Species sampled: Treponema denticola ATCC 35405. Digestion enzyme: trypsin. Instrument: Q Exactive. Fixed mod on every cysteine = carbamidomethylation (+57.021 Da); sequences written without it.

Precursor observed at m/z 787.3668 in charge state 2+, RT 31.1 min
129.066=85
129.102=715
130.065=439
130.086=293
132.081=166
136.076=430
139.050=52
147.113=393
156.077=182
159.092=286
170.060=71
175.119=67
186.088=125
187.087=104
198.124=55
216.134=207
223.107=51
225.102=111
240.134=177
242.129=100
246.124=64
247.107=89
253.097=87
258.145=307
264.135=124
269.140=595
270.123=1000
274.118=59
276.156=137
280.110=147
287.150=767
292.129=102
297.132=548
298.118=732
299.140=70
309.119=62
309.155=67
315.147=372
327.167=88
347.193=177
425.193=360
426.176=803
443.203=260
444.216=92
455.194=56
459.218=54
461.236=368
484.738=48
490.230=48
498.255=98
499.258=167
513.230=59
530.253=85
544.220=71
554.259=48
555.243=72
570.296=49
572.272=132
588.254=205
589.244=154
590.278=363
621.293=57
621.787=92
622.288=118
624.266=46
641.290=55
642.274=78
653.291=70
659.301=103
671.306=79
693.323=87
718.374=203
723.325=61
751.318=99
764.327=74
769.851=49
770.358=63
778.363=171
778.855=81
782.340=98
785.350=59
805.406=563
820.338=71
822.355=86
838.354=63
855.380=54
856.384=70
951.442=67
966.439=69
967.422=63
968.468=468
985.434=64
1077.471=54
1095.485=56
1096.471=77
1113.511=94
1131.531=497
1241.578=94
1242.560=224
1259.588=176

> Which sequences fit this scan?
QWQYYSKENAEK (confidence 0.99)

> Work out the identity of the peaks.
426.176 is b3-NH3+; 287.150 is a2+; 298.118 is b2-NH3+; 129.102 is y1-H2O+; 805.406 is y7+; 297.132 is b2-H2O+; 1131.531 is y9+; 968.468 is y8+; 136.076 is imm Y; 147.113 is y1+; 315.147 is b2+; 461.236 is y4+; 590.278 is y5+; 425.193 is b3-H2O+; 258.145 is y2-H2O+; 130.086 is y1-NH3+; 159.092 is imm W; 443.203 is b3+; 1242.560 is y10-NH3+; 216.134 is SK internal; 588.254 is b4-H2O+; 718.374 is y6+; 347.193 is y3+; 1259.588 is y10+; 778.363 is parent-H2O++; 589.244 is b4-NH3+; 276.156 is y2+; 572.272 is y5-H2O+; 186.088 is NA internal; 264.135 is QY-CO internal; 622.288 is y10-NH3++ 13C; 292.129 is QY internal; 751.318 is b5-H2O+; 1241.578 is y10-H2O+; 621.787 is y10-NH3++; 778.855 is parent-NH3++; 1096.471 is b8-NH3+; 966.439 is b7-H2O+; 951.442 is y8-NH3+; 838.354 is b6-H2O+; 621.293 is y10-H2O++; 455.194 is QYY internal; 1095.485 is b8-H2O+; 198.124 is SK-H2O internal; 459.218 is SKEN internal; 484.738 is y8++

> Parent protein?
Oligopeptide/dipeptide ABC transporter, periplasmic peptide-binding protein, putative (TDE_0985, Q73P15), residues 513 to 524.

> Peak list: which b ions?
b2 and b3.